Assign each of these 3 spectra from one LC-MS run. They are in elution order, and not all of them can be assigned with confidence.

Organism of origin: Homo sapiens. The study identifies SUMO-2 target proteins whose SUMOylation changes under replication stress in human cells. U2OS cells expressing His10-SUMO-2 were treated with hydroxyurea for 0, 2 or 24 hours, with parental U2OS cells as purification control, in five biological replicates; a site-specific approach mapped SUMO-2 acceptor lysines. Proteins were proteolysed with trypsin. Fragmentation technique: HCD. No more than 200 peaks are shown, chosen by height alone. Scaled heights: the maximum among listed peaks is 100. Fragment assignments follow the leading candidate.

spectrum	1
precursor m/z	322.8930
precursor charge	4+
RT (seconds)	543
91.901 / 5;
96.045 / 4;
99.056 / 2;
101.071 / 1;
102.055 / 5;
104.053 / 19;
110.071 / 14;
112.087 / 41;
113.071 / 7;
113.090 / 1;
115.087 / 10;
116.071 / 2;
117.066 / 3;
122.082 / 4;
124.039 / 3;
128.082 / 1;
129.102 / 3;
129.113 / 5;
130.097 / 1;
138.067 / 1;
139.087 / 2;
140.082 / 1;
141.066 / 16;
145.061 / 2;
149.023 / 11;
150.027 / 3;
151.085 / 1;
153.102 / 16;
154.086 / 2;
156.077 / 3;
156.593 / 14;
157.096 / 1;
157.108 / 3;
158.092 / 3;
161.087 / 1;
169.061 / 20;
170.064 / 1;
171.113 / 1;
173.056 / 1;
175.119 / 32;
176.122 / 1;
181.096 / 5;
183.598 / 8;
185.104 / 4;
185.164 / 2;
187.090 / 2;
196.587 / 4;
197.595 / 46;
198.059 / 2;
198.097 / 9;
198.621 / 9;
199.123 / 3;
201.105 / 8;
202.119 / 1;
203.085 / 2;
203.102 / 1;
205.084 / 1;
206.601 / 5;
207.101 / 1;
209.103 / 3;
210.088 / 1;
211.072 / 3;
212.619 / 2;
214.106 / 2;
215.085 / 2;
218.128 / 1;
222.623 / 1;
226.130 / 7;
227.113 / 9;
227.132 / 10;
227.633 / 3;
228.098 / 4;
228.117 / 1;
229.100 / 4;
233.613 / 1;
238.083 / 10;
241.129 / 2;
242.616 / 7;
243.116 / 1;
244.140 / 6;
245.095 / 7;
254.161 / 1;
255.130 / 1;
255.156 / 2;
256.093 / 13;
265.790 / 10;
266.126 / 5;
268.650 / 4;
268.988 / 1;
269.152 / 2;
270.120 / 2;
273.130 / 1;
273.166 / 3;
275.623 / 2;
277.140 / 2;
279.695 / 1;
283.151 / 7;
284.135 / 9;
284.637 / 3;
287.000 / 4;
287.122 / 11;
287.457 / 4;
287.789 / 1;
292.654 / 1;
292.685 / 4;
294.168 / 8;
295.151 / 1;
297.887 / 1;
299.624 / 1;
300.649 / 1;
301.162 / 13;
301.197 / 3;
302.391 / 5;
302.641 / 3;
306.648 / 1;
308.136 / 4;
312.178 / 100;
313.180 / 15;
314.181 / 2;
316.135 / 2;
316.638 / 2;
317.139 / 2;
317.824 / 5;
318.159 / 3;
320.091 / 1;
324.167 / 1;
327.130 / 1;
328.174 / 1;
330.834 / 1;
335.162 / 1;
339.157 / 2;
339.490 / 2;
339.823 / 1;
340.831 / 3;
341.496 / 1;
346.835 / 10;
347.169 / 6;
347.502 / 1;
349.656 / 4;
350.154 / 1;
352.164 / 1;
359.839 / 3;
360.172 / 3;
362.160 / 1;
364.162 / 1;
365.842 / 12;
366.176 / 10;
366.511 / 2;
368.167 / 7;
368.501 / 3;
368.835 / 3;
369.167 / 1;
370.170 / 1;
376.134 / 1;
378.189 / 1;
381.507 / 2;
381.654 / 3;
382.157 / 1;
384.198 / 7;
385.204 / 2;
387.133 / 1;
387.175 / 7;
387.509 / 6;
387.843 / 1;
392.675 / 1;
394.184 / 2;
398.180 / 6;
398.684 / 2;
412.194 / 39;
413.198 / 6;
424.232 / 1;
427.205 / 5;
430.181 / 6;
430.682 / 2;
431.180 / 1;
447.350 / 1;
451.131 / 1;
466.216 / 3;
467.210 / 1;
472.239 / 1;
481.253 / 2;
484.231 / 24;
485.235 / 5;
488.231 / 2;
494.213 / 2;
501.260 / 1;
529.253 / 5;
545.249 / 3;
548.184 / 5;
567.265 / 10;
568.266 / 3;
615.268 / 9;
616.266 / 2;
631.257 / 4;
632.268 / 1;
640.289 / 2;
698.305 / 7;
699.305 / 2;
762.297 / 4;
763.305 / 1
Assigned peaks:
* 175.119 = y(1)
* 312.178 = y(2)
* 156.593 = y(2)^2
* 427.205 = y(3)
* 214.106 = y(3)^2
* 484.231 = y(4)
* 242.616 = y(4)^2
* 631.257 = y(5)
* 316.135 = y(5)^2
* 762.297 = y(6)
* 381.654 = y(6)^2
* 430.181 = y(7)^2
* 287.122 = y(7)^3
* 339.157 = y(8)^3
* 368.167 = y(9)^3
* 387.175 = y(10)^3
* 157.108 = y(1)-H2O
* 158.092 = y(1)-NH3
* 294.168 = y(2)-H2O
* 295.151 = y(2)-NH3
* 466.216 = y(4)-H2O
* 233.613 = y(4)-H2O^2
* 567.265 = y(5)-CH4SO
* 284.135 = y(5)-CH4SO^2
* 698.305 = y(6)-CH4SO
* 349.656 = y(6)-CH4SO^2
* 398.180 = y(7)-CH4SO^2
* 169.061 = b(2)-H2O
* 256.093 = b(3)-H2O
* 412.194 = b(4)-H2O
* 206.601 = b(4)-H2O^2
* 255.130 = b(5)-H2O^2
* 640.289 = b(6)-H2O
* 102.055 = a(1)
* 117.066 = int GS-CO
* 145.061 = int GS
* 173.056 = int GD
* 201.105 = int PM-CO
* 226.130 = int SR-H2O
* 229.100 = int PM
* 244.140 = int SR
* 254.161 = int RP
* 283.151 = int GSR-H2O
* 301.162 = int GSR
* 320.091 = int M[Oxidation]GD
* 376.134 = int PMM[Oxidation]
* 385.204 = int RPM
* 451.131 = int MM[Oxidation]GD
* 548.184 = int PMM[Oxidation]GD
* 104.053 = immonium M
* 110.071 = immonium H
* 112.087 = immonium R-NH3
* 129.113 = immonium R
* 113.090 = immonium R-NH3 M+1
* 157.096 = y(2)^2 M+1
* 170.064 = b(2)-H2O M+1
* 176.122 = y(1) M+1
* 207.101 = b(4)-H2O^2 M+1
* 243.116 = y(4)^2 M+1
* 284.637 = y(5)-CH4SO^2 M+1
* 287.457 = y(7)^3 M+1
* 287.789 = y(7)^3 M+2
* 313.180 = y(2) M+1
* 314.181 = y(2) M+2
* 339.490 = y(8)^3 M+1
* 339.823 = y(8)^3 M+2
* 368.501 = y(9)^3 M+1
* 368.835 = y(9)^3 M+2
* 369.167 = y(9)^3 M+3
* 382.157 = y(6)^2 M+1
* 387.509 = y(10)^3 M+1
* 387.843 = y(10)^3 M+2
* 398.684 = y(7)-CH4SO^2 M+1
* 413.198 = b(4)-H2O M+1
* 430.682 = y(7)^2 M+1
* 431.180 = y(7)^2 M+2
* 485.235 = y(4) M+1
* 568.266 = y(5)-CH4SO M+1
* 699.305 = y(6)-CH4SO M+1
* 763.305 = y(6) M+1
Leading candidate: EGSRPMM[Oxidation]GDHR 75% or EGSRPM[Oxidation]MGDHR 20%

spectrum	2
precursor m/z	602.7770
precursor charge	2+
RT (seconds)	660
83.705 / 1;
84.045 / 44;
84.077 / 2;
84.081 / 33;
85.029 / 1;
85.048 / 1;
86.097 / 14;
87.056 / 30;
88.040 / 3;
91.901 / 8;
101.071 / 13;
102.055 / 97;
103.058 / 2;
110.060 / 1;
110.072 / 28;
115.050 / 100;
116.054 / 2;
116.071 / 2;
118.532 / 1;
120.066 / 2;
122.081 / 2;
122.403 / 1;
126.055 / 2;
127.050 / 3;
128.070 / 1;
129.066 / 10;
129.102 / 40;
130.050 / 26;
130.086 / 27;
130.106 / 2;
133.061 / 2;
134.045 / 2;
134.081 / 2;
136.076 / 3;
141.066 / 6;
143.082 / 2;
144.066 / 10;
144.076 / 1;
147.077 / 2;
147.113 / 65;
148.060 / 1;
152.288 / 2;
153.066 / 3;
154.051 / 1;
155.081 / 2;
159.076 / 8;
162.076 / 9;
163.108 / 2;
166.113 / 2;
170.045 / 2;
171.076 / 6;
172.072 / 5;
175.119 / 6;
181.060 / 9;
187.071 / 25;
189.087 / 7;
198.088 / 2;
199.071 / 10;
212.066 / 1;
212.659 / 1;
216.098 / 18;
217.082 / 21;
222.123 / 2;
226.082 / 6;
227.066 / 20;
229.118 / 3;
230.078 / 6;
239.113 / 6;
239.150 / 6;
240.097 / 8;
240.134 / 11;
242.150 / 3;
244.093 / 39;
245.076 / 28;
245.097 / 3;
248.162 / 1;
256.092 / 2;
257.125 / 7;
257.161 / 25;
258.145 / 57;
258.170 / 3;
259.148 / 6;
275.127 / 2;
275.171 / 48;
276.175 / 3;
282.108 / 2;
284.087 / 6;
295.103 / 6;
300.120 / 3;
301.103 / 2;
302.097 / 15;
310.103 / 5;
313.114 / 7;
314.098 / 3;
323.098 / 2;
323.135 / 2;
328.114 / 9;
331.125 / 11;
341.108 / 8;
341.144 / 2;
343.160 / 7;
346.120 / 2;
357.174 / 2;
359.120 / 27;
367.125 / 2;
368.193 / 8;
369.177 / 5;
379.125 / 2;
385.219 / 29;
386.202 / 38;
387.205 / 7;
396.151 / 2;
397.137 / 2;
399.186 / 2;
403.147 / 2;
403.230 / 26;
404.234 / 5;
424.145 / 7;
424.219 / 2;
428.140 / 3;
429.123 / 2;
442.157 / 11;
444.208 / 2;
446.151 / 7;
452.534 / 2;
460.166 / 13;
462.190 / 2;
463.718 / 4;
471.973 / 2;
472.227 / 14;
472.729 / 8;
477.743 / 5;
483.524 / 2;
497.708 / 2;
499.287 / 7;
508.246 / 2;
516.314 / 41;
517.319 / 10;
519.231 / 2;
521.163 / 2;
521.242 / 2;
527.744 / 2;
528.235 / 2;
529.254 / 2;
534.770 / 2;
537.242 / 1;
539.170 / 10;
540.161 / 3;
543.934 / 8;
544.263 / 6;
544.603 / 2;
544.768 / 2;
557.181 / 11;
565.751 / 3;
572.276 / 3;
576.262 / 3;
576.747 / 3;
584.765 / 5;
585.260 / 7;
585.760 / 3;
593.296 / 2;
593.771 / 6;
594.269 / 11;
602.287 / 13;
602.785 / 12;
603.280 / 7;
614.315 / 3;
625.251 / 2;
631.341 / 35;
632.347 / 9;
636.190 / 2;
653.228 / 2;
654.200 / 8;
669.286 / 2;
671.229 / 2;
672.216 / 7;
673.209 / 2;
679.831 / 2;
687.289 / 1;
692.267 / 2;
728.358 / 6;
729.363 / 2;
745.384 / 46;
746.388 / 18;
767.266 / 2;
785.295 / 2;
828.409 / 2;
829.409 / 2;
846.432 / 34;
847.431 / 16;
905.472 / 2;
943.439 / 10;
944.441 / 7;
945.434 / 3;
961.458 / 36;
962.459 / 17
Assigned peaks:
* 147.113 = y(1)
* 275.171 = y(2)
* 403.230 = y(3)
* 516.314 = y(4)
* 631.341 = y(5)
* 745.384 = y(6)
* 846.432 = y(7)
* 961.458 = y(8)
* 115.050 = b(2)
* 244.093 = b(3)
* 359.120 = b(4)
* 460.166 = b(5)
* 129.102 = y(1)-H2O
* 130.086 = y(1)-NH3
* 257.161 = y(2)-H2O
* 258.145 = y(2)-NH3
* 385.219 = y(3)-H2O
* 386.202 = y(3)-NH3
* 499.287 = y(4)-NH3
* 614.315 = y(5)-NH3
* 728.358 = y(6)-NH3
* 829.409 = y(7)-NH3
* 943.439 = y(8)-H2O
* 472.227 = y(8)-H2O^2
* 537.242 = y(9)-NH3^2
* 565.751 = y(10)-NH3^2
* 226.082 = b(3)-H2O
* 341.108 = b(4)-H2O
* 442.157 = b(5)-H2O
* 557.181 = b(6)-NH3
* 671.229 = b(7)-H2O
* 672.216 = b(7)-NH3
* 785.295 = b(8)-NH3
* 87.056 = a(2)
* 216.098 = a(3)
* 331.125 = a(4)
* 593.771 = precursor-H2O^2
* 159.076 = int GE-CO
* 187.071 = int GE
* 189.087 = int DT-CO
* 199.071 = int DT-H2O
* 217.082 = int DT
* 227.066 = int ED-H2O
* 229.118 = int DL
* 230.078 = int ND
* 242.150 = int LQ
* 245.076 = int ED
* 257.125 = int QQ
* 284.087 = int GED-H2O
* 302.097 = int GED
* 343.160 = int NDL
* 357.174 = int DLQ
* 403.147 = int GEDT
* 444.208 = int TNDL
* 446.151 = int DTND
* 84.045 = immonium E-H2O
* 84.081 = immonium K-NH3
* 86.097 = immonium L/I
* 88.040 = immonium D
* 101.071 = immonium Q
* 102.055 = immonium E
* 103.058 = immonium E M+1
* 116.054 = b(2) M+1
* 130.106 = y(1)-H2O M+1
* 245.097 = b(3) M+1
* 259.148 = y(2)-NH3 M+1
* 276.175 = y(2) M+1
* 387.205 = y(3)-NH3 M+1
* 404.234 = y(3) M+1
* 472.729 = y(8)-H2O^2 M+1
* 517.319 = y(4) M+1
* 632.347 = y(5) M+1
* 729.363 = y(6)-NH3 M+1
* 746.388 = y(6) M+1
* 847.431 = y(7) M+1
* 944.441 = y(8)-H2O M+1
* 962.459 = y(8) M+1
Leading candidate: GGEDTNDLQQK 99%

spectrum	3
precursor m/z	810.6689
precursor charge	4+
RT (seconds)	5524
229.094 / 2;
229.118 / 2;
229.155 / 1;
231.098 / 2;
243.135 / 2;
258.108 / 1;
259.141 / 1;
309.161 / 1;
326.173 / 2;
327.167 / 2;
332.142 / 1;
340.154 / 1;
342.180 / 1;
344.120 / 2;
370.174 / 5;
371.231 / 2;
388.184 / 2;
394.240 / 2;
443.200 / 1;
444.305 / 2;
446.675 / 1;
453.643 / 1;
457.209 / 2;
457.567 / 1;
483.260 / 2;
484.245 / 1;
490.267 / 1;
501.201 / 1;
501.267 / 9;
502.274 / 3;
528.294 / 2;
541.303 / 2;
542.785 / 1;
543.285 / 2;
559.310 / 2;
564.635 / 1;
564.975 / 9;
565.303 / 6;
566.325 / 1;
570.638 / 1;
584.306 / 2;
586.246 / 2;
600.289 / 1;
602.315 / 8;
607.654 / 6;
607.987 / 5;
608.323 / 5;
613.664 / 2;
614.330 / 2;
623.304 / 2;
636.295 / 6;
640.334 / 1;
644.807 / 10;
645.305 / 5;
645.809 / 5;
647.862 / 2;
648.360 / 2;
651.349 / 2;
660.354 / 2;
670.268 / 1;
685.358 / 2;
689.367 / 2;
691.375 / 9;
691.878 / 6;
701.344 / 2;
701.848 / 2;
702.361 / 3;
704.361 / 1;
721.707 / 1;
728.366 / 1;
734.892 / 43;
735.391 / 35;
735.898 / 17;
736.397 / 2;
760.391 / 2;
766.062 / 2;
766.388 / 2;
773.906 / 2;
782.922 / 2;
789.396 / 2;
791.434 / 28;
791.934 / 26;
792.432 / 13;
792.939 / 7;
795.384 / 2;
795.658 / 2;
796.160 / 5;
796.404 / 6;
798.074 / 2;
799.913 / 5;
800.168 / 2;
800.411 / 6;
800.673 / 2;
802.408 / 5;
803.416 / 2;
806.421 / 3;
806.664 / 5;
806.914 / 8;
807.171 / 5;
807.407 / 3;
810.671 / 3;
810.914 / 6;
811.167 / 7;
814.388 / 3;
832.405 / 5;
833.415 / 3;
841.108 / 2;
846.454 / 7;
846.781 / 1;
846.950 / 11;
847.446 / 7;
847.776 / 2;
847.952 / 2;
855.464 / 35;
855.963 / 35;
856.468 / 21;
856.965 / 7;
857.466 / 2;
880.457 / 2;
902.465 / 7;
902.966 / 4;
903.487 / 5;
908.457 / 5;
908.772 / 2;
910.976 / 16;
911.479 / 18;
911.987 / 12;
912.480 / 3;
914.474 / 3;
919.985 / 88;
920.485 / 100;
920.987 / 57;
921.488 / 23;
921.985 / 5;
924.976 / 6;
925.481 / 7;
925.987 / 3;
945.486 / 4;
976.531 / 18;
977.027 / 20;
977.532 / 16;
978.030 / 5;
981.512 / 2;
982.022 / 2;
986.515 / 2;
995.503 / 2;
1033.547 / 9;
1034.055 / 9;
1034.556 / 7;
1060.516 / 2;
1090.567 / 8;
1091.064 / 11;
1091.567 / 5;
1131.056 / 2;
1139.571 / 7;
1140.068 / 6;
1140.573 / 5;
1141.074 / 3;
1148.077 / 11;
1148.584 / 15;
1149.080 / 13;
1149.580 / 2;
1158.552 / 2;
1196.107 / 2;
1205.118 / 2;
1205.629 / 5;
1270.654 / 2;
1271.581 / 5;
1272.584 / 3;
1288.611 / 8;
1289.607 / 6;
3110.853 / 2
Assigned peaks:
* 444.305 = y(3)
* 394.240 = y(6)^2
* 566.325 = y(9)^2
* 647.862 = y(10)^2
* 691.375 = y(11)^2
* 734.892 = y(12)^2
* 490.267 = y(12)^3
* 791.434 = y(13)^2
* 855.464 = y(14)^2
* 570.638 = y(14)^3
* 919.985 = y(15)^2
* 613.664 = y(15)^3
* 976.531 = y(16)^2
* 651.349 = y(16)^3
* 1033.547 = y(17)^2
* 689.367 = y(17)^3
* 1090.567 = y(18)^2
* 1148.077 = y(19)^2
* 259.141 = b(2)
* 388.184 = b(3)
* 501.267 = b(4)
* 602.315 = b(5)
* 832.405 = b(7)
* 945.486 = b(8)
* 1060.516 = b(9)
* 1288.611 = b(11)
* 644.807 = b(11)^2
* 701.344 = b(12)^2
* 986.515 = y(8)-NH3
* 782.922 = y(13)-NH3^2
* 846.454 = y(14)-H2O^2
* 846.950 = y(14)-NH3^2
* 910.976 = y(15)-H2O^2
* 1139.571 = y(19)-NH3^2
* 1196.107 = y(20)-NH3^2
* 370.174 = b(3)-H2O
* 483.260 = b(4)-H2O
* 484.245 = b(4)-NH3
* 584.306 = b(5)-H2O
* 685.358 = b(6)-H2O
* 814.388 = b(7)-H2O
* 1271.581 = b(11)-NH3
* 636.295 = b(11)-NH3^2
* 806.421 = precursor-NH3^4
* 810.671 = precursor^4
* 229.094 = int NN
* 229.118 = int ID
* 231.098 = int TE
* 243.135 = int EL
* 258.108 = int EQ
* 342.180 = int NNI
* 344.120 = int DNN
* 371.231 = int KEL
* 502.274 = b(4) M+1
* 645.305 = b(11)^2 M+1
* 645.809 = b(11)^2 M+2
* 648.360 = y(10)^2 M+1
* 691.878 = y(11)^2 M+1
* 701.848 = b(12)^2 M+1
* 735.391 = y(12)^2 M+1
* 735.898 = y(12)^2 M+2
* 736.397 = y(12)^2 M+3
* 791.934 = y(13)^2 M+1
* 792.432 = y(13)^2 M+2
* 792.939 = y(13)^2 M+3
* 810.914 = precursor^4 M+1
* 811.167 = precursor^4 M+2
* 833.415 = b(7) M+1
* 847.446 = y(14)-NH3^2 M+1
* 847.952 = y(14)-NH3^2 M+2
* 855.963 = y(14)^2 M+1
* 856.468 = y(14)^2 M+2
* 856.965 = y(14)^2 M+3
* 911.479 = y(15)-H2O^2 M+1
* 911.987 = y(15)-H2O^2 M+2
* 920.485 = y(15)^2 M+1
* 920.987 = y(15)^2 M+2
* 921.488 = y(15)^2 M+3
* 977.027 = y(16)^2 M+1
* 977.532 = y(16)^2 M+2
* 978.030 = y(16)^2 M+3
* 1034.055 = y(17)^2 M+1
* 1034.556 = y(17)^2 M+2
* 1091.064 = y(18)^2 M+1
* 1091.567 = y(18)^2 M+2
* 1140.068 = y(19)-NH3^2 M+1
* 1140.573 = y(19)-NH3^2 M+2
* 1141.074 = y(19)-NH3^2 M+3
* 1148.584 = y(19)^2 M+1
* 1149.080 = y(19)^2 M+2
* 1149.580 = y(19)^2 M+3
* 1272.584 = b(11)-NH3 M+1
* 1289.607 = b(11) M+1
Leading candidate: [Carbamyl]-SKELTTEIDNNIEQISSYKSEITELRR 99%